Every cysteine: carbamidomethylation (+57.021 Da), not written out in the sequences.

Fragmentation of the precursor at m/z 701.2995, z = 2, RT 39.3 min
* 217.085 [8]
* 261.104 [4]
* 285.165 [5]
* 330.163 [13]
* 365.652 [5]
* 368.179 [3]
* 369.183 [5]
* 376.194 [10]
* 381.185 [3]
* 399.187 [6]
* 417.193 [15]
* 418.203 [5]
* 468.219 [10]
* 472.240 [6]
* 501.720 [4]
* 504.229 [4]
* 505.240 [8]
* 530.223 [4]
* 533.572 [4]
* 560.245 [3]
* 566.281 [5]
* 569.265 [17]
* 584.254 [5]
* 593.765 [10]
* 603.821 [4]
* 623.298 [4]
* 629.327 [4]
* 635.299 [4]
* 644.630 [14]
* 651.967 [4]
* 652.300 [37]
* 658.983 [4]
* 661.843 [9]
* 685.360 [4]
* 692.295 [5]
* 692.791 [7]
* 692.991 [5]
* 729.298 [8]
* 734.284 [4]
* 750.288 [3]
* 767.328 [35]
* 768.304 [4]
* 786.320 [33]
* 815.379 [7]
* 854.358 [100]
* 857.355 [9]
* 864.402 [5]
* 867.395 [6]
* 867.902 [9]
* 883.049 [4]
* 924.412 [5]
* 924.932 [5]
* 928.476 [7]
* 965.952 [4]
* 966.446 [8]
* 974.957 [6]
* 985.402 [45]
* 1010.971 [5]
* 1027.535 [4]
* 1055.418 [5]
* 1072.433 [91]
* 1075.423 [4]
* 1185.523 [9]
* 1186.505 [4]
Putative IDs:
- TDISMSDFENSR: almost certain
Modifications: none; Precursor mass error: -2.4 ppm; Intensity explained: 58%; Backbone bonds with an ion: 8 of 11; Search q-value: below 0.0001; Protein: Polymeric immunoglobulin receptor (PIGR, P01833); Taxon: Homo sapiens; Observed mass: 1400.584 Da
Fragment matches: 376.194 = y3, 505.240 = y4, 652.300 = y5, 767.328 = y6, 854.358 = y7, 985.402 = y8, 1072.433 = y9, 1185.523 = y10, 217.085 = b2, 330.163 = b3, 417.193 = b4, 750.288 = b7, 1055.418 = y9-NH3, 584.254 = y10-H2O++, 399.187 = b4-H2O, 530.223 = b5-H2O, 692.295 = precursor-H2O++, 692.791 = precursor-NH3++

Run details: Derived from Homo sapiens. The protein sample was treated with trypsin for digestion. The mass spectrometer used for acquisition was autoflex.